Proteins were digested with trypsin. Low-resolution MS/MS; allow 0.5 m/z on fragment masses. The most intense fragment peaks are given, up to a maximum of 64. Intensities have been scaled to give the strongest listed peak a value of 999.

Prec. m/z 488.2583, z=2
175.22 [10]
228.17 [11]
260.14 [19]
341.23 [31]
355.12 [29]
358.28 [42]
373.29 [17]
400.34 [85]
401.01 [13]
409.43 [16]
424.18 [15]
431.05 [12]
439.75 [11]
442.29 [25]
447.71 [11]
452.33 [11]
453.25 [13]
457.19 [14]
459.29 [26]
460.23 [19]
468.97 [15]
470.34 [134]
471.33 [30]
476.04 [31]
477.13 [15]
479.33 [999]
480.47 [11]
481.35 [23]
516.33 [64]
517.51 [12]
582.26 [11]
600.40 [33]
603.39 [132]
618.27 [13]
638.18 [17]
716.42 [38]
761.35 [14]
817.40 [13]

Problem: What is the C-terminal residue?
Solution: K, that is, lysine.

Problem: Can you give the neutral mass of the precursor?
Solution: Evaluating 2 × (m/z − 1.00728) gives 974.502 Da.

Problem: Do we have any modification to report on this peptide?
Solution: No, there is none to report.

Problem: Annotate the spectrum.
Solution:
* 358.28 = y3
* 459.29 = y4
* 516.33 = y5
* 603.39 = y6
* 716.42 = y7
* 341.23 = y3-NH3
* 400.34 = y8-H2O++
* 355.12 = b4-H2O
* 600.40 = b7-H2O
* 479.33 = parent-H2O++
* 517.51 = y5 13C

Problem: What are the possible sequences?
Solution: TGTISGTPNK
Estimated confidence: confident, 99%
Alternatives: none

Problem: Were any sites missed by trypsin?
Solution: The peptide contains none.

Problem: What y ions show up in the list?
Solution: y3, y4, y5, y6 and y7.

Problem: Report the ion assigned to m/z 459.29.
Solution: m/z 459.29 is assigned as y4, that is, the last 4 residues (TPNK), charge 1+.

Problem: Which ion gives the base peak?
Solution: At m/z 479.33 the ion is parent-H2O++, which denotes the whole peptide after loss of water.